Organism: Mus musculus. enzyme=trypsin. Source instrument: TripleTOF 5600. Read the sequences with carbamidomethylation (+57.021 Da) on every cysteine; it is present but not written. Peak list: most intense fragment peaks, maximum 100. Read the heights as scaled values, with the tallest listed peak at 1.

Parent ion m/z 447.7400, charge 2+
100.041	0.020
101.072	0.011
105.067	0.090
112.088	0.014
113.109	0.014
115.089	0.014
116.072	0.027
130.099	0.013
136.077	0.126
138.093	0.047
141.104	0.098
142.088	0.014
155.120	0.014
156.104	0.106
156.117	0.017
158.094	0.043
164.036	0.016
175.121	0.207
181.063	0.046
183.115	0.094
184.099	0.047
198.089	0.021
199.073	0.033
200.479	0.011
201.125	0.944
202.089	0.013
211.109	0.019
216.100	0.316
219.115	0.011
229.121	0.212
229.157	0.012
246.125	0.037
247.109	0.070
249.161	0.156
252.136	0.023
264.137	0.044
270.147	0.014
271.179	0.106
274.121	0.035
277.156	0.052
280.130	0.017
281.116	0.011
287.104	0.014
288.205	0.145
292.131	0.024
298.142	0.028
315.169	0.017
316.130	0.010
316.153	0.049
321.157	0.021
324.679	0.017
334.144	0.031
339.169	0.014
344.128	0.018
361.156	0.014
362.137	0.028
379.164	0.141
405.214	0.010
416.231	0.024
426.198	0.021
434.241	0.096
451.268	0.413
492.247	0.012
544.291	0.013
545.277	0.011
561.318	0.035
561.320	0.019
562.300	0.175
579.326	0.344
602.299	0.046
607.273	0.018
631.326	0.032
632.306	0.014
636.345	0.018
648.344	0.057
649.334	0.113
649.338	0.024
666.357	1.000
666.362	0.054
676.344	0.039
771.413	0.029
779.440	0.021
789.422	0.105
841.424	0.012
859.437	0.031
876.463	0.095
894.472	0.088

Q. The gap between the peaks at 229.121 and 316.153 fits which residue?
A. They sit 87.032 apart, and that matches serine (S) (residue mass 87.032).

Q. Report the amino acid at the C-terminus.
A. Arginine, written R.

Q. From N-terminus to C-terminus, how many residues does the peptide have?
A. Number of residues: 7.

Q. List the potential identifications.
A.
* DLSQYIR [very strong]

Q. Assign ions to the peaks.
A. 101.072 imm. Q | 112.088 imm. R-17 | 136.077 imm. Y | 158.094 y1-17 | 175.121 y1 | 198.089 int(SQ-18) | 201.125 a2 | 211.109 b2-18 | 216.100 int(SQ) | 229.121 b2 | 249.161 int(YI-28) | 264.137 int(QY-28) | 271.179 y2-17 | 277.156 int(YI) | 288.205 y2 | 292.131 int(QY) | 298.142 b3-18 | 316.153 b3 | 324.679 y5-18^2+ | 379.164 int(SQY) | 405.214 int(QYI) | 426.198 b4-18 | 434.241 y3-17 | 451.268 y3 | 492.247 int(LSQY) | 561.318 y4-18 | 562.300 y4-17 | 579.326 y4 | 607.273 b5 | 648.344 y5-18 | 649.334 y5-17 | 666.357 y5 | 779.440 y6 | 894.472 p